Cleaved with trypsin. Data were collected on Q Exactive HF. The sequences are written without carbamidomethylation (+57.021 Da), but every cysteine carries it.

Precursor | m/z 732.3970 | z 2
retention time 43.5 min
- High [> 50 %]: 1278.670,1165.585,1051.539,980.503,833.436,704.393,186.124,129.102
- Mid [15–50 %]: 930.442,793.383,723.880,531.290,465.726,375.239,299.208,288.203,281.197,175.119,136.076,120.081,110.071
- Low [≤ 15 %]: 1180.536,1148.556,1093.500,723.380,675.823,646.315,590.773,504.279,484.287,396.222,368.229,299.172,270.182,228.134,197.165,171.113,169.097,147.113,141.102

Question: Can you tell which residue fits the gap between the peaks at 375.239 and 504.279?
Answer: The gap is 129.040, which matches glutamate (E), residue mass 129.043.

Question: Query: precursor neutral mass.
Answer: With 1.00728 as the proton mass, (m/z − 1.00728) × 2 = 1462.779 Da.

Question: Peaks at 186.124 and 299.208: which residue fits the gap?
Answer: The separation is 113.084, consistent with leucine or isoleucine (L/I) at residue mass 113.084.

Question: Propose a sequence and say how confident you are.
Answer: GKLNAFESLELSR
Confidence: 99%

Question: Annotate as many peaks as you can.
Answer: imm F at 120.081, b_2-17 at 169.097, y_1 at 175.119, b_2 at 186.124, internal LN at 228.134, b_3-18 at 281.197, internal LNA at 299.172, b_3 at 299.208, y_3 at 375.239, b_4-17 at 396.222, b_5 at 484.287, y_4 at 504.279, y_6 at 704.393, precursor-17^2 at 723.880, y_7 at 833.436, y_8 at 980.503, y_9 at 1051.539, y_10-17 at 1148.556, y_10 at 1165.585, y_11 at 1278.670

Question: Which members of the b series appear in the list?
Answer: b2, b3 and b5.

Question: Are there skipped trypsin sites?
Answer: 1 found, after K2.

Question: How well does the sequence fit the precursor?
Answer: Since the calculated m/z is 732.3963, the error works out to +1.0 ppm.